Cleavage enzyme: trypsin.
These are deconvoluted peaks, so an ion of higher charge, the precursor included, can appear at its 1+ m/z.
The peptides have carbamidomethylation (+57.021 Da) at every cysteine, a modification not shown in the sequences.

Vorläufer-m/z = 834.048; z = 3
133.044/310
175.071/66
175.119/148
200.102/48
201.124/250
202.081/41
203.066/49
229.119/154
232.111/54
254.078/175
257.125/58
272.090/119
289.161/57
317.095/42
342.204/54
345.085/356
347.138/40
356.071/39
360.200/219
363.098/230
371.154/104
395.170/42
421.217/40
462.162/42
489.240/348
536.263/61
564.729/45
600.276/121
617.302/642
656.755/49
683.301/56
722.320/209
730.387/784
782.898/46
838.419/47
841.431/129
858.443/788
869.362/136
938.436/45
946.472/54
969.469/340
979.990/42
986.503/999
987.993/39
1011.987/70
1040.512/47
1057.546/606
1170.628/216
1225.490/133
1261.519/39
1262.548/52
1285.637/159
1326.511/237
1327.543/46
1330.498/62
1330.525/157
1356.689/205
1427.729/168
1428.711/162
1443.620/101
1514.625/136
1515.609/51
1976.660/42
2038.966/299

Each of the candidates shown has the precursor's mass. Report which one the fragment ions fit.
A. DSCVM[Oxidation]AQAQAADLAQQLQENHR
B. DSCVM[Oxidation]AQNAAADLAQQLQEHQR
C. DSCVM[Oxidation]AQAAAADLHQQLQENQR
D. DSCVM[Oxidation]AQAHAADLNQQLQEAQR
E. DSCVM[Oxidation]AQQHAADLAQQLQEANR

Candidate E, DSCVM[Oxidation]AQQHAADLAQQLQEANR. Series b and y, matched ions: 6 for A, 6 for B, 6 for C, 6 for D and 22 for E.

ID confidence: 99%
Peak assignments:
mz,ion
986.50,y8
858.44,y7
730.39,y6
617.30,y5
1057.55,y9
345.09,b3-H2O
489.24,y4
969.47,y8-NH3
133.04,Imm-C(cam)
2038.97,y18
201.12,int DL-CO
363.10,b3
360.20,y3
1170.63,y10
1356.69,y12
1427.73,y13
1285.64,y11
1330.53,b12
229.12,int DL
175.12,y1
1514.63,b14
841.43,y7-NH3
600.28,y5-NH3
1443.62,b13
175.07,a2
257.13,int QQ
289.16,y2
946.47,y17++
203.07,b2
656.76,b12-H2O++
200.10,int AQ
1040.51,y9-NH3
838.42,y15-NH3++
782.90,y14++
395.17,int HAAD
462.16,b4
347.14,int SCV
421.22,y7-NH3++